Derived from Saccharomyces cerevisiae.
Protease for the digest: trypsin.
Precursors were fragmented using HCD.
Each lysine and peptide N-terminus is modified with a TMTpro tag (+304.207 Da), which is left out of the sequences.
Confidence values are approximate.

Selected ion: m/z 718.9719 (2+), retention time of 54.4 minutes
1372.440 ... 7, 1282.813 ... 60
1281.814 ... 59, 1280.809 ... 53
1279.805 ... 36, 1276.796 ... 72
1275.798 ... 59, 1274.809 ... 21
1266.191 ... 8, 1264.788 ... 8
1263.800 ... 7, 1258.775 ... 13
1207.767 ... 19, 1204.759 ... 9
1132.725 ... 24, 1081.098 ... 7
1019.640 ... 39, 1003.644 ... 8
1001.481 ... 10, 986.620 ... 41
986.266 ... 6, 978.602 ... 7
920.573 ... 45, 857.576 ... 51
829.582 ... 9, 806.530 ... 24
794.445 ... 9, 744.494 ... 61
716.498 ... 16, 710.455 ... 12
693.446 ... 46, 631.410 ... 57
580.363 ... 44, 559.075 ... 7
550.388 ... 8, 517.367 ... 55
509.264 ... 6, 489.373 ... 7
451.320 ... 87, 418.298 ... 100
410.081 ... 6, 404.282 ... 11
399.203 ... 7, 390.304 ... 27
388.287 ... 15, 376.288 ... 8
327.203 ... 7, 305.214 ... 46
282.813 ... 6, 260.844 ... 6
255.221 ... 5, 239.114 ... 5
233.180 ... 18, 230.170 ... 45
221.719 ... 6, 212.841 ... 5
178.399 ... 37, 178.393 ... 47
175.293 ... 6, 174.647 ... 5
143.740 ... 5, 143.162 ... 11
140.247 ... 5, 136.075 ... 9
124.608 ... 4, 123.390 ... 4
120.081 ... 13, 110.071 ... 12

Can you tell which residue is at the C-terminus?
Lysine (K).

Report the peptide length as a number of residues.
It contains 7 residues.

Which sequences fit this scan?
#1 LVNLLEK [high]

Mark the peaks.
451.320 → y1
580.363 → y2
693.446 → y3
806.530 → y4
920.573 → y5
1019.640 → y6
418.298 → b1
517.367 → b2
631.410 → b3
744.494 → b4
857.576 → b5
986.620 → b6
390.304 → a1
489.373 → a2
716.498 → a4
829.582 → a5
710.455 → precursor-NH3²⁺
327.203 → int(VNL)
305.214 → whole tag

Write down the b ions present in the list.
b1, b2, b3, b4, b5 and b6.